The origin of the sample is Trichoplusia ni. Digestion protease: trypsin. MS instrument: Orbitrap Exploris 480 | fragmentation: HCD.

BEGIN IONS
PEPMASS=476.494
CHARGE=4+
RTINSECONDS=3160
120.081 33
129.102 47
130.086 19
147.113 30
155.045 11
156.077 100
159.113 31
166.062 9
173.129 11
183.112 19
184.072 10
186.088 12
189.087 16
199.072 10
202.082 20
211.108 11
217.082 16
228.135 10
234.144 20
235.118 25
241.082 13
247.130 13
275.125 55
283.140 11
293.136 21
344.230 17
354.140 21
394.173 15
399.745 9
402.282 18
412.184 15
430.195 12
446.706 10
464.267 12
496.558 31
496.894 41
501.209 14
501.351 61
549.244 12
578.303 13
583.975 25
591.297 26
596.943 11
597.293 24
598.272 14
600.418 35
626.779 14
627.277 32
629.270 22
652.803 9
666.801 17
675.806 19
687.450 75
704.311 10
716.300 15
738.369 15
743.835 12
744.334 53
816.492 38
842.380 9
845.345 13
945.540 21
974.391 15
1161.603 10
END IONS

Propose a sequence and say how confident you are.
1. LSEHFQSEEESVVRVK | secure, 99%

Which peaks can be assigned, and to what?
imm. F 120.08 | y1-H2O 129.10 | y1-NH3 130.09 | y1 147.11 | a2 173.13 | b2-H2O 183.11 | y6^2 344.23 | internal SEH 354.14 | y7-H2O^2 399.75 | y3 402.28 | y8-H2O^2 464.27 | internal SEHF 501.21 | y4 501.35 | y15^3 597.29 | y5 600.42 | y6 687.45 | y7 816.49 | y8 945.54 | y10 1161.60

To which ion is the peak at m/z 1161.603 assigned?
m/z 1161.603 is labelled y10, which refers to the last 10 residues (SEEESVVRVK), charge 1+.

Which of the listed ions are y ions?
y1, y3, y4, y5, y6, y7, y8, y10 and y15.

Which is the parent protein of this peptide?
Integrator complex subunit 4 (LOC113492844, A0A7E5VDK8), residues 79 to 94.